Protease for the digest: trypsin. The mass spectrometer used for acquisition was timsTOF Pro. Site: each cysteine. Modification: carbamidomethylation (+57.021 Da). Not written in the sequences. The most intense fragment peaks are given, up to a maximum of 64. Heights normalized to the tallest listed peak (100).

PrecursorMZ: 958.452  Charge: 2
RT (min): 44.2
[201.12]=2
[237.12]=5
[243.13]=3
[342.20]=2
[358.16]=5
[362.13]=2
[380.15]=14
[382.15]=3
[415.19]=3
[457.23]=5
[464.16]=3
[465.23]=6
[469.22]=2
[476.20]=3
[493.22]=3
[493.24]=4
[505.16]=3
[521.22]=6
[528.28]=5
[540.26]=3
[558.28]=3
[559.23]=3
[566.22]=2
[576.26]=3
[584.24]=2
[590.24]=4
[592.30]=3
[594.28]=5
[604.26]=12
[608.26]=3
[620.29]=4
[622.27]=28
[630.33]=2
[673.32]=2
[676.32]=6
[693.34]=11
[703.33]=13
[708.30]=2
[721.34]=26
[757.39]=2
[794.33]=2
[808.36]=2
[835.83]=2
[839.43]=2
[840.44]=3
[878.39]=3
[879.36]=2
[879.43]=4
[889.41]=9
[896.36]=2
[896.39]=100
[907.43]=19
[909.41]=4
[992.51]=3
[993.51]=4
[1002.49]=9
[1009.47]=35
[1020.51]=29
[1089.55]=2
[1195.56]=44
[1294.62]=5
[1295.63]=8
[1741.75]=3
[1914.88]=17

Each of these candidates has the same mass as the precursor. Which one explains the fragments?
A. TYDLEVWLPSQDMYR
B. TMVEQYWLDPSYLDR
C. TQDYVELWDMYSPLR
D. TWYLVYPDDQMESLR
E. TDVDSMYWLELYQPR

A, peptide TYDLEVWLPSQDMYR. Ion matches (b and y): 13 for A, 1 for B, 1 for C, 1 for D and 1 for E.

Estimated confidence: very strong
Peak labels: {"y7": 896.39, "y9": 1195.56, "y8": 1009.47, "b8": 1020.51, "b5": 622.27, "b6": 721.34, "b7": 907.43, "b3": 380.15, "b6-H2O": 703.33, "b5-H2O": 604.26, "a6": 693.34, "b8-H2O": 1002.49, "b7-H2O": 889.41, "a4": 465.23, "int(YDLE)": 521.22, "int(DLE)": 358.16, "int(LEVW)": 528.28, "a5": 594.28, "int(DLEV)": 457.23, "y10": 1294.62, "a2": 237.12, "a7": 879.43, "b4": 493.24, "b14": 1741.75, "a8": 992.51, "y7-H2O": 878.39, "y4": 584.24, "y3": 469.22, "y7-NH3": 879.36, "b3-H2O": 362.13}